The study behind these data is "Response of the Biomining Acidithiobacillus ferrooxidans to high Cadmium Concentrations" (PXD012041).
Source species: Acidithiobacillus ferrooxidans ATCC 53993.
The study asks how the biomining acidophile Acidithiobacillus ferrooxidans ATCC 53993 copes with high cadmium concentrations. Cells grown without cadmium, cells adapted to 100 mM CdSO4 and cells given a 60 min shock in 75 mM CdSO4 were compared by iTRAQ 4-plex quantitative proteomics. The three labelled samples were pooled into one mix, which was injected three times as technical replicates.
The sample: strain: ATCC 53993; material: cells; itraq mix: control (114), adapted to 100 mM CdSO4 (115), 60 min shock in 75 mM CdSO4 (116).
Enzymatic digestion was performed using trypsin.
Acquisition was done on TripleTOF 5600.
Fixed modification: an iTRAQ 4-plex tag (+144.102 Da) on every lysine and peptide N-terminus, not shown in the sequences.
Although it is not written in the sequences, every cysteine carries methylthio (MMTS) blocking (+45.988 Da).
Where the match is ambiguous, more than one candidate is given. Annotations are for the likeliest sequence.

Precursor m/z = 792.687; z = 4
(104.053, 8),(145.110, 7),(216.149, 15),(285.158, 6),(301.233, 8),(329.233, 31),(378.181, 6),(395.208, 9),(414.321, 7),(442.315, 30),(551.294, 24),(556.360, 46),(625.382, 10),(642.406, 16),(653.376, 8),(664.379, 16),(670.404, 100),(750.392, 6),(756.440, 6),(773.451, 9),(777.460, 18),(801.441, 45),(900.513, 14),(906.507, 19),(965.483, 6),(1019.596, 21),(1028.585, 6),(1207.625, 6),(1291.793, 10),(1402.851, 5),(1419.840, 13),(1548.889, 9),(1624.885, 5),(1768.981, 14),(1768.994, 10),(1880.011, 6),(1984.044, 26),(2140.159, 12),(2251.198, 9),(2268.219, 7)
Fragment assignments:
- 395.208: y3
- 551.294: y5
- 664.379: y6
- 777.460: y7
- 906.507: y8
- 1019.596: y9
- 1291.793: y10
- 1419.840: y11
- 1548.889: y12
- 1768.981: y14
- 1984.044: y16
- 2140.159: y18
- 2268.219: y19
- 216.149: b1
- 329.233: b2
- 442.315: b3
- 556.360: b4
- 670.404: b5
- 801.441: b6
- 900.513: b7
- 1028.585: b8
- 378.181: y3-NH3
- 1880.011: y15-NH3
- 2251.198: y19-NH3
- 653.376: b5-NH3
- 301.233: a2
- 414.321: a3
- 642.406: a5
- 773.451: a6
- 285.158: internal VQG
- 104.053: imm(M)
- 145.110: intact tag
Possible peptides:
- AILNNMVQGVSQGYEQKLEIIGVGYR (prob. 99%)
Modified residues: only the fixed ones | Molecular formula: C135[13C]6H231N37[15N]2O41S | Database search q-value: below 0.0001 | Organism: Acidithiobacillus ferrooxidans | Observed mass: 3166.719 Da